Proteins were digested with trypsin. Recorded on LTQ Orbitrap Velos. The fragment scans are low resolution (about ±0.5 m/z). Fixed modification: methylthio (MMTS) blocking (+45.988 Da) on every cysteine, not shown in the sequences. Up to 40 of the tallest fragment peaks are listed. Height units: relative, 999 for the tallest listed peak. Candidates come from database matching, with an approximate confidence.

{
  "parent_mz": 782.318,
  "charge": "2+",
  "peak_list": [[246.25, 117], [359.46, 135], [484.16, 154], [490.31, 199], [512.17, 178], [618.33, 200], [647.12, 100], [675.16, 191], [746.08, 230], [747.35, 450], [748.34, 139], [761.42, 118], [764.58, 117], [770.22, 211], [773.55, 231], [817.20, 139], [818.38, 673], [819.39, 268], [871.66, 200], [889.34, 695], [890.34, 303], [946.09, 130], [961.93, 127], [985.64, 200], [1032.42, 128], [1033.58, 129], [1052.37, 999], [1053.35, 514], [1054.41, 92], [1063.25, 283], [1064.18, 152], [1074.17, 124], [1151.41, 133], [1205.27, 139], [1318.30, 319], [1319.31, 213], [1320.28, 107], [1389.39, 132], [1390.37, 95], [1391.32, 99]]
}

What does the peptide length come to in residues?
The peptide is 14 residues long.

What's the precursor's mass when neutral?
Taking the proton mass 1.00728 off the m/z and then multiplying by 2 gives 1562.621 Da.

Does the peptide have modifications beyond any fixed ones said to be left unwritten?
None to report.

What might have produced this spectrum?
CGGCVYAAEQMLAR (almost certain)

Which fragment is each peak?
y2 at 246.25; a5 at 484.16; y4 at 490.31; b5 at 512.17; y5 at 618.33; a6 at 647.12; b6 at 675.16; b7 at 746.08; y6 at 747.35; y6 iso1 at 748.34; precursor-H2O++ at 773.55; b8 at 817.20; y7 at 818.38; y7 iso1 at 819.39; y8 at 889.34; y8 iso1 at 890.34; b9 at 946.09; y9 at 1052.37; y9 iso1 at 1053.35; b10 at 1074.17; y10 at 1151.41; b11 at 1205.27; b12 at 1318.30; b12 iso1 at 1319.31; b13 at 1389.39; b13 iso1 at 1390.37